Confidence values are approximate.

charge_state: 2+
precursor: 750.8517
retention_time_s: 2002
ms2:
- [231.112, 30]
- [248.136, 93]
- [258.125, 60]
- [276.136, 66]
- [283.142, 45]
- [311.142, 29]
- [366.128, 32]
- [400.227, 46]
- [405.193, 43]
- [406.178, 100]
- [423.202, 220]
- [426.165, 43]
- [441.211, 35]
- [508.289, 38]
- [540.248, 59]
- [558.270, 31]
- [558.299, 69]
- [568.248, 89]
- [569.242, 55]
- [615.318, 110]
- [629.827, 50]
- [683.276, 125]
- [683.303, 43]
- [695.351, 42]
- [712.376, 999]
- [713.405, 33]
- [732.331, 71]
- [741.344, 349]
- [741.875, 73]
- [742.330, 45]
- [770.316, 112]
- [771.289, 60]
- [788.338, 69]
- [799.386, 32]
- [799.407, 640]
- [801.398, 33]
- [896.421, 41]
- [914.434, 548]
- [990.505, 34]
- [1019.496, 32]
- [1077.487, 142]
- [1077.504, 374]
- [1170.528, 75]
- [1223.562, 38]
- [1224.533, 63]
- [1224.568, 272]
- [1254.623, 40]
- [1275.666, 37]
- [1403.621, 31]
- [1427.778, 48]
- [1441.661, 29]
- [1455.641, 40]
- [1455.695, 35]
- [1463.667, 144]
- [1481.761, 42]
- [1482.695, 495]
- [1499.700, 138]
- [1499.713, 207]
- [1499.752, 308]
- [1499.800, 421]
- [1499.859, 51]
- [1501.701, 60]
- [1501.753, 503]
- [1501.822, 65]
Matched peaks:
400.227: y3
558.299: y5
615.318: y6
712.376: y7
799.407: y8
914.434: y9
1077.504: y10
1224.568: y11
276.136: b2
423.202: b3
788.338: b6
695.351: y7-NH3
896.421: y9-H2O
258.125: b2-H2O
405.193: b3-H2O
406.178: b3-NH3
568.248: b4-H2O
569.242: b4-NH3
683.276: b5-H2O
770.316: b6-H2O
771.289: b6-NH3
248.136: a2
741.344: precursor-H2O 2+
1499.700: precursor
366.128: internal YN[+0.9840]S
426.165: internal FYN[+0.9840]
441.211: internal PGSAQ
Suggested sequence: QFFYN[+0.9840]SPGSAQPR at M+1 - fairly high, 90%
Modified residues: deamidation on N5
Matched intensity: 58%
Bonds covered: 8 of 12
Observed mass: 1499.689 Da (M+1 peak)
Residues whose order the peaks leave open: Q1-F2, S9-A10, Q11-R13

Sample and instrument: The biological source of the sample is Chryseobacterium nematophagum. Conditions of this sample: material: culture supernatant (secreted proteins); genotype: wild type; time: overnight culture; extract: TCA precipitation. Proteolysis was carried out with trypsin. Note that the instrument was timsTOF HT.